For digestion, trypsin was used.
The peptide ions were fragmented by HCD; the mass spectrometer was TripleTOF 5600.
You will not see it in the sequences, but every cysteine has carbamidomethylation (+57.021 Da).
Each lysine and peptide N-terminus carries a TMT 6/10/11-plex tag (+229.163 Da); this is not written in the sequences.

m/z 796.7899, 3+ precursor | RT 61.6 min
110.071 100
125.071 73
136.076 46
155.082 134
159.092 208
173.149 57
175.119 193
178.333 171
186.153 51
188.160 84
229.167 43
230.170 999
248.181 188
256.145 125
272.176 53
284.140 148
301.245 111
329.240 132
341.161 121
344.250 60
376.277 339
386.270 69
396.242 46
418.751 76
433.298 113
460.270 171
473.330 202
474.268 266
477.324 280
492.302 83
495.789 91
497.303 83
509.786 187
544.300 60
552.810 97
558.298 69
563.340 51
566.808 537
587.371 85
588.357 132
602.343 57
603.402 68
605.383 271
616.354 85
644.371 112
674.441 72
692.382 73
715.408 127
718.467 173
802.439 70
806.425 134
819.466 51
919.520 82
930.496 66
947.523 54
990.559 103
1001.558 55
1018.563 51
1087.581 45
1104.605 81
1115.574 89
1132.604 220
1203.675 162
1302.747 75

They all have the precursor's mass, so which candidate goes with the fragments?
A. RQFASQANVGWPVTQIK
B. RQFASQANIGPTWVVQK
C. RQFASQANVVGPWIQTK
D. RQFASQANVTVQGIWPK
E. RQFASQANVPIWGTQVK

The peptide is RQFASQANVVGPWIQTK (C).

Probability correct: 99%
Ions assigned: 155.082: GP internal, 159.092: imm. W, 230.170: intact tag, 256.145: PW-CO internal, 284.140: PW internal, 341.161: GPW internal, 376.277: y(1), 386.270: b(1), 474.268: b(6)++, 477.324: y(2), 492.302: y(6)-H2O++, 497.303: b(2)-NH3, 509.786: b(7)++, 558.298: b(8)-NH3++, 566.808: b(8)++, 587.371: y(3)-H2O, 588.357: y(3)-NH3, 605.383: y(3), 644.371: b(3)-NH3, 715.408: b(4)-NH3, 718.467: y(4), 802.439: b(5)-NH3, 819.466: b(5), 930.496: b(6)-NH3, 947.523: b(6), 1018.563: b(7), 1104.605: a(8), 1115.574: b(8)-NH3, 1132.604: b(8)